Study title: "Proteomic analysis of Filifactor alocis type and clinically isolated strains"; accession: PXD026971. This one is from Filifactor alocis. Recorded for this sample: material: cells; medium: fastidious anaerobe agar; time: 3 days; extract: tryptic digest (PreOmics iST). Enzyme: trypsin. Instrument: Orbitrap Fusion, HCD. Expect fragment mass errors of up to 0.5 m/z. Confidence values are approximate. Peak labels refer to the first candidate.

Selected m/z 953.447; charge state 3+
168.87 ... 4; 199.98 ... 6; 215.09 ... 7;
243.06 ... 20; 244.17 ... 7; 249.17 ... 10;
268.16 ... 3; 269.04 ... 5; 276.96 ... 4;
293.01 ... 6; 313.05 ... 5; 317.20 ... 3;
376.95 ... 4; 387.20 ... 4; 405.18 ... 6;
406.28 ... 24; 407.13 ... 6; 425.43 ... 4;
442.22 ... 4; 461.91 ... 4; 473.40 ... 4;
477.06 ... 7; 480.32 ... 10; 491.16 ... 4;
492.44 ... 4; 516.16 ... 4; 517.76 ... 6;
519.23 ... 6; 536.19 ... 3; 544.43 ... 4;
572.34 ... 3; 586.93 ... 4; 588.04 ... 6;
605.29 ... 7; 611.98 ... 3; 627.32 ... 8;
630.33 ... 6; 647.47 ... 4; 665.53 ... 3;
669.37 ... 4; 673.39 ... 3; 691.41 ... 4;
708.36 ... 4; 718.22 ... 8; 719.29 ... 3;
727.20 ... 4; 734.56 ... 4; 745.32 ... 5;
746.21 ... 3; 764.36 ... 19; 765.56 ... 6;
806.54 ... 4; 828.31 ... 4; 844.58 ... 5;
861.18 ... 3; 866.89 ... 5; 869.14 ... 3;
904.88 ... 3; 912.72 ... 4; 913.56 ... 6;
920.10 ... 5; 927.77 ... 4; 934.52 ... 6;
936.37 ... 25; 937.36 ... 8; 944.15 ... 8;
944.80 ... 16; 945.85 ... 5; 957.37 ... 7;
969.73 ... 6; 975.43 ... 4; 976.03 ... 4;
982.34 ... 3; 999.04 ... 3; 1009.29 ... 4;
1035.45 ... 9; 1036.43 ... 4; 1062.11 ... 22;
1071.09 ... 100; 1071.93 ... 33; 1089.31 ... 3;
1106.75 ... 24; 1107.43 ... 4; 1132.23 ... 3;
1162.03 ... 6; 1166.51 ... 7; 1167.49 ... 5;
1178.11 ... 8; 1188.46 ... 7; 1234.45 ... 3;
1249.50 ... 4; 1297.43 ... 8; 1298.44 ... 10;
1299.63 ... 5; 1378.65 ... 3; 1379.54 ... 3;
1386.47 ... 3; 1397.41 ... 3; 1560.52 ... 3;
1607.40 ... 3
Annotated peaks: 317.20 (y3) | 480.32 (y4) | 627.32 (y5) | 764.36 (y6) | 936.37 (y8) | 1035.45 (y9) | 1166.51 (y10) | 1071.09 (y20 2+) | 1106.75 (y21 2+) | 243.06 (b2) | 406.28 (b3) | 519.23 (b4) | 718.22 (b6) | 1378.65 (y12-H2O) | 1379.54 (y12-NH3) | 1062.11 (y20-H2O 2+) | 215.09 (a2) | 407.13 (b3 13C) | 719.29 (b6 13C) | 765.56 (y6 13C) | 937.36 (y8 13C) | 1036.43 (y9 13C) | 1167.49 (y10 13C)
Top hit: IEYIQAPGTMEGGDVMMVGN[Deamidated]HFYIGK, 95%
Mods: deamidation on N20
Intensity explained: 46%
Organism: Filifactor alocis